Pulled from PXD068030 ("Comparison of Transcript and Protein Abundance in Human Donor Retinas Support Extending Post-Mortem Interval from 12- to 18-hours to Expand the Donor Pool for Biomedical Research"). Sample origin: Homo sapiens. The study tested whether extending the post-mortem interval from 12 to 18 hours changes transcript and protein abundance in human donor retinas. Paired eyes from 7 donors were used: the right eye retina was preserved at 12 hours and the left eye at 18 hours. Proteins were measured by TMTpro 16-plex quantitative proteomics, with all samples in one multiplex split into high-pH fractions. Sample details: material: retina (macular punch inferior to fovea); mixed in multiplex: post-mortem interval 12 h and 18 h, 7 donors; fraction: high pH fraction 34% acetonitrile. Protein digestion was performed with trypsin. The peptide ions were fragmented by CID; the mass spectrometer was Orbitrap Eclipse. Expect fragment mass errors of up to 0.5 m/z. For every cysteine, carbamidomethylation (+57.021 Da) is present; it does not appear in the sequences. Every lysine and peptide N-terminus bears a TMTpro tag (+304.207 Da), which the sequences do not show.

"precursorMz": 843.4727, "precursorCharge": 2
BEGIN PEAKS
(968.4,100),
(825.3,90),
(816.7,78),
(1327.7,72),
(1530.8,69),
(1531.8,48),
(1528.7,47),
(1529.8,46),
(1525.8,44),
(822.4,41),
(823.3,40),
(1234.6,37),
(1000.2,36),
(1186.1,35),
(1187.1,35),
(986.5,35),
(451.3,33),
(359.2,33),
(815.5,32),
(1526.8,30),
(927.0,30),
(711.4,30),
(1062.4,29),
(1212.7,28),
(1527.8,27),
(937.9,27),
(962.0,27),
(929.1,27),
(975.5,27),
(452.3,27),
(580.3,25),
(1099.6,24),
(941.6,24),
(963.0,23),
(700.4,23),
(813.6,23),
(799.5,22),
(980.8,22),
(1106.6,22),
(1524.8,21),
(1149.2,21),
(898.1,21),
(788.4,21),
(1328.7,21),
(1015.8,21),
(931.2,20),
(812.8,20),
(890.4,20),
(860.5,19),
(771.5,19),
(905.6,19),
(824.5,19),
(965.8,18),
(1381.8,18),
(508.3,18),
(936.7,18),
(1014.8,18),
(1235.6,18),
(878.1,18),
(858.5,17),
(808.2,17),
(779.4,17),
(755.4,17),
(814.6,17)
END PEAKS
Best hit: FQMFQLIDIAR [99%]
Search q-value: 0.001; Observed mass: 1684.931 Da; Residues whose order the peaks leave open: I9-R11
Assignments:
BEGIN PEAKS
(968.4,100) ?,
(825.3,90) ?,
(816.7,78) ?,
(1327.7,72) b8,
(1530.8,69) ?,
(1531.8,48) ?,
(1528.7,47) ?,
(1529.8,46) ?,
(1525.8,44) ?,
(822.4,41) ?,
(823.3,40) ?,
(1234.6,37) y10,
(1000.2,36) ?,
(1186.1,35) ?,
(1187.1,35) ?,
(986.5,35) b5,
(451.3,33) ?,
(359.2,33) y3,
(815.5,32) ?,
(1526.8,30) ?,
(927.0,30) ?,
(711.4,30) b3,
(1062.4,29) ?,
(1212.7,28) b7,
(1527.8,27) ?,
(937.9,27) ?,
(962.0,27) ?,
(929.1,27) ?,
(975.5,27) y8,
(452.3,27) b1,
(580.3,25) b2,
(1099.6,24) b6,
(941.6,24) ?,
(963.0,23) ?,
(700.4,23) y6,
(813.6,23) ?,
(799.5,22) ?,
(980.8,22) ?,
(1106.6,22) y9,
(1524.8,21) ?,
(1149.2,21) ?,
(898.1,21) ?,
(788.4,21) ?,
(1328.7,21) b8+i,
(1015.8,21) ?,
(931.2,20) ?,
(812.8,20) ?,
(890.4,20) ?,
(860.5,19) ?,
(771.5,19) ?,
(905.6,19) ?,
(824.5,19) ?,
(965.8,18) ?,
(1381.8,18) ?,
(508.3,18) ?,
(936.7,18) ?,
(1014.8,18) ?,
(1235.6,18) y10+i,
(878.1,18) ?,
(858.5,17) b4,
(808.2,17) ?,
(779.4,17) ?,
(755.4,17) ?,
(814.6,17) ?
END PEAKS